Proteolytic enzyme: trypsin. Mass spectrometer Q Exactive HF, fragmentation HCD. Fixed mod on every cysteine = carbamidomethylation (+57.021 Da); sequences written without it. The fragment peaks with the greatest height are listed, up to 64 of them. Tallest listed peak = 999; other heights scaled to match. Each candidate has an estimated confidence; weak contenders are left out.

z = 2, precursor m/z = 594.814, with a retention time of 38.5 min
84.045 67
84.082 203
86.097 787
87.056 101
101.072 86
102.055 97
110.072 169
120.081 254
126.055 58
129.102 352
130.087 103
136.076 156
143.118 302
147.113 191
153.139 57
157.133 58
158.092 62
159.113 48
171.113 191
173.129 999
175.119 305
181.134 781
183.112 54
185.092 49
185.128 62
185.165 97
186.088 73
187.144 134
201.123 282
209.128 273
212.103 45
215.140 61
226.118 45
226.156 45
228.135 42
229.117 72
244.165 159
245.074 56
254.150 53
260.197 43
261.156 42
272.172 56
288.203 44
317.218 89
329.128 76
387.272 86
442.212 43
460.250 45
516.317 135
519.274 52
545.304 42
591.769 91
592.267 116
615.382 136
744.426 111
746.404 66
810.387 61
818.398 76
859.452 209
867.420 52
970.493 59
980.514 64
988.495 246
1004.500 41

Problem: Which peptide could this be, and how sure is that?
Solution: SLEDEVEVLR, 0.99

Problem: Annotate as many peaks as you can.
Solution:
175.119	y1 +R
288.203	y2 +L
387.272	y3 +V
516.317	y4 +E
615.382	y5 +V
744.426	y6 +E
859.452	y7 +D
988.495	y8 +E
201.123	b2 +SL
158.092	y1-NH3
970.493	y8-H2O
183.112	b2-H2O
173.129	a2
84.045	Imm-E-H2O
86.097	Imm-L/I
102.055	Imm-E

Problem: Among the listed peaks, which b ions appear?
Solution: b2.